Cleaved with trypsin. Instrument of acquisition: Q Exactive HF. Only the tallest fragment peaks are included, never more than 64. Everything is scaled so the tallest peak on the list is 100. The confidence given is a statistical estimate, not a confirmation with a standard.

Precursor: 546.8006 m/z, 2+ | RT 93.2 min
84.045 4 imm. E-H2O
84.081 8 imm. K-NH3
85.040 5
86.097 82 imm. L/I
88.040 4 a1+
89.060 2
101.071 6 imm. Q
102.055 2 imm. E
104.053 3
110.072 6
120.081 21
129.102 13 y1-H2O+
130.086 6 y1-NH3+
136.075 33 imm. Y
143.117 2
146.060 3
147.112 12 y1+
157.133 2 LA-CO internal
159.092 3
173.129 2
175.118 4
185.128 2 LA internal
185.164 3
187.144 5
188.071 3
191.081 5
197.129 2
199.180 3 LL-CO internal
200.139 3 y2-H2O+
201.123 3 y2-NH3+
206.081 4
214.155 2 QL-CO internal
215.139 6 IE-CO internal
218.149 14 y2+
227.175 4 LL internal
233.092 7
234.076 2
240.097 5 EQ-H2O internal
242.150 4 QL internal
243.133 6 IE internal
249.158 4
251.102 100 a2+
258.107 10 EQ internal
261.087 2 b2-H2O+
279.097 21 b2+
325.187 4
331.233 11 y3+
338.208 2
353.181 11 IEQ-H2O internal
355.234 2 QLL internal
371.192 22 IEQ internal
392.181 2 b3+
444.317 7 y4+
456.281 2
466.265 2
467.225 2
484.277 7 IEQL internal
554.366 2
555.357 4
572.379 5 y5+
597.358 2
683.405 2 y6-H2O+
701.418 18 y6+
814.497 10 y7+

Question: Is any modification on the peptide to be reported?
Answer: No, there is none to report.

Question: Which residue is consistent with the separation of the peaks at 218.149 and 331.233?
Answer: The difference is 113.084, which corresponds to leucine or isoleucine (L/I), residue mass 113.084.

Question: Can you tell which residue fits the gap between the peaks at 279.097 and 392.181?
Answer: Delta = 113.084; match: leucine or isoleucine (L/I) (residue mass 113.084).

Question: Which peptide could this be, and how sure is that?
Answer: DYIEQLLAK [0.99]